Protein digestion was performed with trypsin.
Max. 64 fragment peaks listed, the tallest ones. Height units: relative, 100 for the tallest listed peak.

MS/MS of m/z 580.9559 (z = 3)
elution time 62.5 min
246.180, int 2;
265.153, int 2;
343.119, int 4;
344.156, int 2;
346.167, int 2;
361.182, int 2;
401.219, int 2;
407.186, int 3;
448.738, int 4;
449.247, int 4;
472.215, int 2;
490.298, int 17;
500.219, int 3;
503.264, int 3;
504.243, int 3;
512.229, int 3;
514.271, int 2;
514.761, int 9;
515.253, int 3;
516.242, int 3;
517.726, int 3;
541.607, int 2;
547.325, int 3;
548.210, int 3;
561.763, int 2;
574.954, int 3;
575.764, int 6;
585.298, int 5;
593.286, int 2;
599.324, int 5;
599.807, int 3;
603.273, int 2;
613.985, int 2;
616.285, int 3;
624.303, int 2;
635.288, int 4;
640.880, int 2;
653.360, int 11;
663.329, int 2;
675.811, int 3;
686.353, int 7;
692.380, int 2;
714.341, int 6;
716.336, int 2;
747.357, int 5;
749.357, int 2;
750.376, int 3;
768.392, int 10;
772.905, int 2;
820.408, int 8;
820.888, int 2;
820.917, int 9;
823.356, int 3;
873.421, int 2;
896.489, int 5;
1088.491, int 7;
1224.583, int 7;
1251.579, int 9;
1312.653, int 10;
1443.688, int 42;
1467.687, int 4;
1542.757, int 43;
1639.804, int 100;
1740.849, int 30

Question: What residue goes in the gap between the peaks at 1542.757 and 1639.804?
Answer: A difference of 97.047 is observed; it matches proline (P), residue mass 97.053.

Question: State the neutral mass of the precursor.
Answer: Applying (m/z − 1.00728) × 3 yields 1739.846 Da.

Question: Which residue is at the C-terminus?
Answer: That is lysine (K).

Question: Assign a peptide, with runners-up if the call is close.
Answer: TPVMDGLMKDYPFVK
Est. probability: 0.99

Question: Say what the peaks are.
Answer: 246.180 (y2), 490.298 (y4), 653.360 (y5), 768.392 (y6), 896.489 (y7), 448.738 (y7 2+), 514.271 (y8 2+), 599.324 (y10 2+), 1312.653 (y11), 1443.688 (y12), 1542.757 (y13), 1639.804 (y14), 820.408 (y14 2+), 714.341 (b7), 1088.491 (b10), 1251.579 (b11), 750.376 (y6-H2O), 686.353 (a7), 574.954 (prec-H2O 3+), 1740.849 (prec), 407.186 (internal KDY), 504.243 (internal KDYP)

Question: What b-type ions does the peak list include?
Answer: b7, b10 and b11.

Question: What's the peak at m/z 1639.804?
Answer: Peak at m/z 1639.804, assigned y14: the last 14 residues (PVMDGLMKDYPFVK), charge 1+.

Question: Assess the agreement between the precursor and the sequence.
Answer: Theory gives m/z 580.9615; the error is then -9.6 ppm.

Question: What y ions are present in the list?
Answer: y2, y4, y5, y6, y7, y8, y10, y11, y12, y13 and y14.